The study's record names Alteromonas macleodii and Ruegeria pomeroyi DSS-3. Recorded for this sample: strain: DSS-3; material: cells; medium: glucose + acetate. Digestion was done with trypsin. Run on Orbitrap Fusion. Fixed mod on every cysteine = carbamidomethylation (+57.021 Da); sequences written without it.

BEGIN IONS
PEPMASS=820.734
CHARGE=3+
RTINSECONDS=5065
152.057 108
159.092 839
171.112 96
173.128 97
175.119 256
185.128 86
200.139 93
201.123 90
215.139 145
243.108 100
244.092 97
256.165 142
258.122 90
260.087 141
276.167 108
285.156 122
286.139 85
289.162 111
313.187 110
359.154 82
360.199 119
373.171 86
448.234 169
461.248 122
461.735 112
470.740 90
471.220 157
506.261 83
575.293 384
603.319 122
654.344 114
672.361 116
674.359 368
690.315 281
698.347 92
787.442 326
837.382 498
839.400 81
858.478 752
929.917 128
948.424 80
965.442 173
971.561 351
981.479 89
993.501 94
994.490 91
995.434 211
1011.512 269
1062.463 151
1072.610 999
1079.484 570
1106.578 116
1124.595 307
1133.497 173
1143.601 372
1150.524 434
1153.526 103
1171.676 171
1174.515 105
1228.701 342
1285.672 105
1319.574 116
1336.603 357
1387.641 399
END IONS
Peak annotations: 175.119 is y1 +R | 289.162 is y2 +N | 360.199 is y3 +A | 461.248 is y4 +T | 575.293 is y5 +N | 690.315 is y6 +D | 837.382 is y7 +F | 965.442 is y8 +Q | 1079.484 is y9 +N | 1150.524 is y10 +A | 1336.603 is y11 +W | 672.361 is b6 | 470.740 is b9^2+ +PNG | 1011.512 is b10 +A | 506.261 is b10^2+ | 1124.595 is b11 +I | 948.424 is y8-NH3 | 1062.463 is y9-NH3 | 1133.497 is y10-NH3 | 1319.574 is y11-NH3 | 654.344 is b6-H2O | 461.735 is b9-H2O^2+ | 993.501 is b10-H2O | 994.490 is b10-NH3 | 1106.578 is b11-H2O | 215.139 is a2 | 185.128 is int. LA | 200.139 is int. AK | 243.108 is int. NQ | 258.122 is int. WA | 159.092 is imm W
Potential peptides:
1) ELAKTEPNGAIWANQFDNTANR (confidence 99%)
PTMs: none
Theoretical neutral mass: 2459.1829 Da
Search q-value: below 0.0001
From protein: Pyridoxal-phosphate dependent enzyme (SPO1921, Q5LS49)
Location: 137-158
Measured neutral mass: 2459.180 Da
Likely also present: VADQGVTIAIANSGGLR [z=2] - 171.112 is b2 | 286.139 is b3 | 471.220 is b5 | 603.319 is y6 | 674.359 is y7 | 787.442 is y8 | 858.478 is y9 | 971.561 is y10 | 1072.610 is y11 | 1171.676 is y12 | 1228.701 is y13